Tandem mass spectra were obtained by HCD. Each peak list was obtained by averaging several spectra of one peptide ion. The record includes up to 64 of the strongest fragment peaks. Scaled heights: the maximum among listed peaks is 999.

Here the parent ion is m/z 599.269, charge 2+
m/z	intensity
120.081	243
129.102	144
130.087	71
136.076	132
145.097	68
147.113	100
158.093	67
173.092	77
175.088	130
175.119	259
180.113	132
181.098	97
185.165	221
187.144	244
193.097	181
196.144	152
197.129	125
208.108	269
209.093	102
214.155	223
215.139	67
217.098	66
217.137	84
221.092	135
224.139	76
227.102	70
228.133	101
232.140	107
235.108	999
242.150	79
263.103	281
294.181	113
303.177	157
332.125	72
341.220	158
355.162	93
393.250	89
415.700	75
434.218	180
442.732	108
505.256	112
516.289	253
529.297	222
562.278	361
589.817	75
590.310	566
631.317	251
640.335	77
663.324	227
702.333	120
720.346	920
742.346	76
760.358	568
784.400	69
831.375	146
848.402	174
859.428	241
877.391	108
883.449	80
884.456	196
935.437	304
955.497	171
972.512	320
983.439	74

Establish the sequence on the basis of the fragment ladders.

Converting the precursor at m/z 599.269 (2+) to neutral mass gives 1196.523 Da.

y ladder (C-terminus first), start = water + proton (19.018):
y1 175.119: +156.101 = R
y2 232.140: +57.021 = G
y3 303.177: +71.037 = A
y4 434.218: +131.041 = M
y5 505.256: +71.038 = A
y6 562.278: +57.022 = G
y7 663.324: +101.046 = T
y8 720.346: +57.022 = G
y9 848.402: +128.056 = Q
y10 935.437: +87.035 = S
How far from the last y ion to MH+? 262.09 = tentatively D + F, or M + M, order unknown

These steps get as far as <262.09>SQGTGAMAGR, leaving the gaps open.

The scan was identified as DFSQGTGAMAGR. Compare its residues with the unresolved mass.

262.09 = DF (calculated 262.095)
Whole peptide: calculated 1196.524 Da, measured 1196.523.

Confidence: firm
Interpreted peaks: 120.081 is Imm-F, 158.093 is y(1)-NH3, 175.119 is y(1), 232.140 is y(2), 235.108 is a(2), 263.103 is b(2), 303.177 is y(3), 332.125 is b(3)-H2O, 415.700 is y(9)-H2O++, 434.218 is y(4), 505.256 is y(5), 562.278 is y(6), 663.324 is y(7), 702.333 is y(8)-H2O, 720.346 is y(8), 831.375 is y(9)-NH3, 848.402 is y(9), 935.437 is y(10)